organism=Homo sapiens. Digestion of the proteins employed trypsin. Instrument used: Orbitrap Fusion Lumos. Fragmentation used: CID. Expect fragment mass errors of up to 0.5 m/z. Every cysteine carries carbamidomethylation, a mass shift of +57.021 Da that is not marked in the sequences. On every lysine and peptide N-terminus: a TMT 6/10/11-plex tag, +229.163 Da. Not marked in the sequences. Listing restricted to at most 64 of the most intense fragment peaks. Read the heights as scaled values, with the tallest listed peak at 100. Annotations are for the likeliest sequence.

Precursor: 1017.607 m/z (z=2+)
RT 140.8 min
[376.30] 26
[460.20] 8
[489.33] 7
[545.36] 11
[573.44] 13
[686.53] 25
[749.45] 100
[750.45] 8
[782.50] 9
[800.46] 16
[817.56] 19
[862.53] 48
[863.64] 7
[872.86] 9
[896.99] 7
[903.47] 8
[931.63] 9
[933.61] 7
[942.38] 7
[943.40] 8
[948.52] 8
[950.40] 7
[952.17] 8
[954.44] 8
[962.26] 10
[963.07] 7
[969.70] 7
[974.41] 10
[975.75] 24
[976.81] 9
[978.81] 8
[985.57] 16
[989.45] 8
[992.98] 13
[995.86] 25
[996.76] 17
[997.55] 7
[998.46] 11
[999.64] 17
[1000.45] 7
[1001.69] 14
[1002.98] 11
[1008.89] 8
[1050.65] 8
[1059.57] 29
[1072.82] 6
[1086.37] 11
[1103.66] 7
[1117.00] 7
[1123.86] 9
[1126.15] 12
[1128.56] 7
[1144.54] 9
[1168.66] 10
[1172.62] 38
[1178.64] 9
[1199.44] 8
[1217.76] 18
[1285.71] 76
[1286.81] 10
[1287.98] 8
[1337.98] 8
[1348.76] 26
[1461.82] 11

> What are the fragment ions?
376.30: y1 +K
489.33: y2 +I
749.45: y4 +PY
862.53: y5 +L
975.75: y6 +I
1103.66: y7 +Q
1217.76: y8 +N
1348.76: y9 +M
1461.82: y10 +I
460.20: b2 +ET
573.44: b3 +I
686.53: b4 +I
817.56: b5 +M
931.63: b6 +N
1059.57: b7 +Q
1172.62: b8 +I
1285.71: b9 +L
800.46: b5-NH3
545.36: a3
903.47: a6
1008.89: parent-H2O^2+
750.45: y4 isotope
863.64: y5 isotope
976.81: y6 isotope
1286.81: b9 isotope

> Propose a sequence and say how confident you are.
1) ETIIMNQILPYIK | 99%

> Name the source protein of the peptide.
Serine/threonine-protein phosphatase 2A 65 kDa regulatory subunit A beta isoform (PPP2R1B, P30154), residues 331 to 343.